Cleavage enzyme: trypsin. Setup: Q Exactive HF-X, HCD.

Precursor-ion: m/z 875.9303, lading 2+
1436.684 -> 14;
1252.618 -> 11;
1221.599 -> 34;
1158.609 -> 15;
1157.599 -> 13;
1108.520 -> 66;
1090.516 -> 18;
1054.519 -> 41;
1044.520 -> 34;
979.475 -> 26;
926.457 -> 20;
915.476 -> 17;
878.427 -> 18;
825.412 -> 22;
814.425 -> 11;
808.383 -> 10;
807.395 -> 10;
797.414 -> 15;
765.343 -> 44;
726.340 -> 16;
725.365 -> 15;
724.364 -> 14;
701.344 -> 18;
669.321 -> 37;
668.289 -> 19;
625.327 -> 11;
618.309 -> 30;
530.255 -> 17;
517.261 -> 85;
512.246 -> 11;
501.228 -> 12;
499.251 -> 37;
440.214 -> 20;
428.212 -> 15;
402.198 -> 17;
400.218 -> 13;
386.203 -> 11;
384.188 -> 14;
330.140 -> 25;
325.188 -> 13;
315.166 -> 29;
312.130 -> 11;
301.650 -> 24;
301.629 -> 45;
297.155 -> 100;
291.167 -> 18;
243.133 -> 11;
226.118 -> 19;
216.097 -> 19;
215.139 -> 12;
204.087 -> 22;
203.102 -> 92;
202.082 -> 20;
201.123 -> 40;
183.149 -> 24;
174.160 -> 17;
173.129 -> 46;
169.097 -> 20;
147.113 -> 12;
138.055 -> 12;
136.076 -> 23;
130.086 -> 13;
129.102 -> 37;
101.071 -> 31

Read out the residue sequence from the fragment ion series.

Precursor record: m/z 875.9303 | charge 2+ | neutral mass 1749.846 Da.

Reading the y ions from the C-terminus, with water plus a proton (19.018) as the start:
y1 147.113: +128.095 = K
y3 291.167: +144.054 = a mass that would fit G + S
y5 517.261: +226.094 = a mass that would fit E + P
y6 618.309: +101.048 = T
y7 765.343: +147.034 = M(+15.99)
y8 878.427: +113.084 = L/I
y9 979.475: +101.048 = T
y10 1108.520: +129.045 = E
y11 1221.599: +113.079 = L/I
y13 1436.684: +215.085 = a mass that would fit N + T, or Q + S
Intact peptide (MH+) less the final y ion: 314.17 = a mass that would fit K + W

b series (read from the N-terminus; start 1.007, a proton):
b2 201.123: +200.116 = a mass that would fit L/I + S, or T + V
b3 315.166: +114.043 = N
b4 402.198: +87.032 = S
b5 530.255: +128.057 = Q

Reading, N- to C-terminus: <gap 200.116>NSQLETLM(ox)T<gap 226.094><gap 144.054>K (unresolved stretches are given as masses). L = Leu or Ile.

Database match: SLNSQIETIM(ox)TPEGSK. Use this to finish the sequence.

- SL: calculated 200.116, observed 200.116
- PE: calculated 226.095, observed 226.094
- GS: calculated 144.053, observed 144.054
The whole peptide comes to 1749.845 Da, against 1749.846 measured.

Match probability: 99%
Identified fragments: {"147.11": "y1", "291.17": "y3", "517.26": "y5", "618.31": "y6", "765.34": "y7", "878.43": "y8", "979.48": "y9", "1108.52": "y10", "1221.60": "y11", "1436.68": "y13", "201.12": "b2", "315.17": "b3", "402.20": "b4", "530.26": "b5", "129.10": "y1-H2O", "130.09": "y1-NH3", "499.25": "y5-H2O", "701.34": "y7-CH4SO", "814.43": "y8-CH4SO", "915.48": "y9-CH4SO", "1044.52": "y10-CH4SO", "1090.52": "y10-H2O", "1157.60": "y11-CH4SO", "297.16": "b3-H2O", "384.19": "b4-H2O", "512.25": "b5-H2O", "625.33": "b6-H2O", "173.13": "a2", "202.08": "internal-NS", "215.14": "internal-TI", "216.10": "internal-SQ", "243.13": "internal-IE", "312.13": "internal-NSQ-H2O", "330.14": "internal-NSQ", "101.07": "imm Q", "1158.61": "y11-CH4SO isotope"}